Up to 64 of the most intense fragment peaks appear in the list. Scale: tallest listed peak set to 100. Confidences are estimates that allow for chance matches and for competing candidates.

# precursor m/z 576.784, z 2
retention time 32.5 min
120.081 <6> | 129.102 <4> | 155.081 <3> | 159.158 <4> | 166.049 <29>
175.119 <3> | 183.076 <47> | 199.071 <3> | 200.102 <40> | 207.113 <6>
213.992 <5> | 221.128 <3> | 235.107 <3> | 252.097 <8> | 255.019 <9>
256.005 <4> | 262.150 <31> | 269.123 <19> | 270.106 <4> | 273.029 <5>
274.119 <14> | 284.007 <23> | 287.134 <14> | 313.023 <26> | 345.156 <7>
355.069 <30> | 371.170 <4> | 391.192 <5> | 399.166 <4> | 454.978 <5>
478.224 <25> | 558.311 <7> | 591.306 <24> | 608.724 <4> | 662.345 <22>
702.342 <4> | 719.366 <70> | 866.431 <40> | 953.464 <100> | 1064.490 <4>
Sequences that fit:
1) AQSFGALSESR: high, 99%
Modified residues: none | Share of listed intensity explained: 70% | Protein: E3 ubiquitin-protein ligase RNF13 (RNF13, O43567) | Residues: 320-330 | Precursor neutral mass: 1151.553 Da
Peak identities: 120.081 F immonium, 175.119 y1, 183.076 b2-NH3, 200.102 b2, 207.113 internal-SF-CO, 235.107 internal-SF, 262.150 y2, 269.123 b3-H2O, 270.106 b3-NH3, 287.134 b3, 391.192 y3, 478.224 y4, 591.306 y5, 662.345 y6, 702.342 y7-NH3, 719.366 y7, 866.431 y8, 953.464 y9, 1064.490 y10-NH3

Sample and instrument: Species sampled: Homo sapiens. Acquired with HCD fragmentation.